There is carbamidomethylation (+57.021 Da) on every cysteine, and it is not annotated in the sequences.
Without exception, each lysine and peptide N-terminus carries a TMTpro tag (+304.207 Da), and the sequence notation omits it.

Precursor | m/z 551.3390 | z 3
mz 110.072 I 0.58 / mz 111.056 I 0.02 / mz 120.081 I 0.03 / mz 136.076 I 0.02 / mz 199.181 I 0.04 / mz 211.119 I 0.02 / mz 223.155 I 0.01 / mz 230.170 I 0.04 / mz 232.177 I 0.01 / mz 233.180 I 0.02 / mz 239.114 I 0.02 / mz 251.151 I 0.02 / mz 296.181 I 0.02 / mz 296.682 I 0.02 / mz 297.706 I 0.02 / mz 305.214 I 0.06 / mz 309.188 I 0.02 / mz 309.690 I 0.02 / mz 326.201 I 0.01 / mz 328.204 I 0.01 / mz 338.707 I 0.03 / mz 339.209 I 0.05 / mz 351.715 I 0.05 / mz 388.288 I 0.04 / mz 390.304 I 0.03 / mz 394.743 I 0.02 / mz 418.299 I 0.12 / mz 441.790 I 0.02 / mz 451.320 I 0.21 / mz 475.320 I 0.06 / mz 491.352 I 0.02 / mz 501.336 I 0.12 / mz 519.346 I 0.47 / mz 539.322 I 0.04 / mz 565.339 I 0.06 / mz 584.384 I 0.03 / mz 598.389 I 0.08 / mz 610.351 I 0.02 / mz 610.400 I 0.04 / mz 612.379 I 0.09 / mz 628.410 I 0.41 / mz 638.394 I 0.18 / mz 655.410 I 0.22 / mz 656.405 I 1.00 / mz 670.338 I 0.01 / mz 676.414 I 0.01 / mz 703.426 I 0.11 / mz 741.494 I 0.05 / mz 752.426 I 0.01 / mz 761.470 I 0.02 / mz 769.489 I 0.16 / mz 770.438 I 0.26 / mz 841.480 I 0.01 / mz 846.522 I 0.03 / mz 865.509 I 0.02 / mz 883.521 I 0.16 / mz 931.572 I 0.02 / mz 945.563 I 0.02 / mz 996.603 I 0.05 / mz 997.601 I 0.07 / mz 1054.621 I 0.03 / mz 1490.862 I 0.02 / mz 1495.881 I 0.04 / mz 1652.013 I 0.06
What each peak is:
451.320 → y1
598.389 → y2
655.410 → y3
770.438 → y4
883.521 → y5
996.603 → y6
418.299 → b1
519.346 → b2
656.405 → b3
769.489 → b4
441.790 → b5^2
997.601 → b6
1054.621 → b7
752.426 → y4-H2O
865.509 → y5-H2O
501.336 → b2-H2O
638.394 → b3-H2O
390.304 → a1
491.352 → a2
628.410 → a3
741.494 → a4
1652.013 → parent
211.119 → internal TH-CO
223.155 → internal HL-CO
239.114 → internal TH
251.151 → internal HL
110.072 → immonium H
120.081 → immonium F
305.214 → intact tag
Top hit: LTHLLDGFK
Assignment confidence: 99%
Chemical formula: C65[13C]14H128N14[15N]4O19
Precursor mass error: -0.2 ppm
Explained intensity: 80%
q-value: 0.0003
Organism: Python bivittatus
Neutral mass: 1650.995 Da
Stretches of unproven order: none

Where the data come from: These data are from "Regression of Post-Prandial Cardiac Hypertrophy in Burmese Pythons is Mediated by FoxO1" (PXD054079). Derived from Python bivittatus. Conditions of this sample: material: heart ventricle tissue; mixed: pooled feeding timepoints (TMT multiplex). Peptides were generated by digestion with trypsin. The mass spectrometer was Q Exactive HF-X. Note that fragments of known charge are reported as if singly charged.